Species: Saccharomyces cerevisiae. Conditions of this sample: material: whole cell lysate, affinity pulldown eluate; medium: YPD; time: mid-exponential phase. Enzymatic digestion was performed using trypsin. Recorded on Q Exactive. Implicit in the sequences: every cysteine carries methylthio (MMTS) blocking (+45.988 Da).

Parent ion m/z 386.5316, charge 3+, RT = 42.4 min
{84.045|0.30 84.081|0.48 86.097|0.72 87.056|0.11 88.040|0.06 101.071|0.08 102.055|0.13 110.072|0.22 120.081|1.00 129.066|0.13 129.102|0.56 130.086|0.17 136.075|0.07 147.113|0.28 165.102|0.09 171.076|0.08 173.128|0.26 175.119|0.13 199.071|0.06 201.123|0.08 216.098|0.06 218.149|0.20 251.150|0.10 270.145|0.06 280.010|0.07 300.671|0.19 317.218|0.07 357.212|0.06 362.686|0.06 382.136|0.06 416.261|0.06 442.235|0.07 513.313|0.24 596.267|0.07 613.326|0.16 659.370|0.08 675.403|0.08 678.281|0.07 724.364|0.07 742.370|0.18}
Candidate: TNSLESEHLK (90%)
PTMs: none; Molecular formula: C48H80N14O19; Backbone bonds with an ion: 4 of 9; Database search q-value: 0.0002; Organism: Saccharomyces cerevisiae; Order not shown by the fragments: T1-N2, S3-L4, S6-L9
Identified fragments: immonium E-H2O = 84.05, immonium K-NH3 = 84.08, immonium L/I = 86.10, immonium N = 87.06, immonium E = 102.06, immonium H = 110.07, y(1)-H2O = 129.10, y(1)-NH3 = 130.09, y(1) = 147.11, b(2)-NH3 = 199.07, b(2) = 216.10, y(6)-H2O(2+) = 362.69, y(5) = 613.33, y(6)-H2O = 724.36, y(6) = 742.37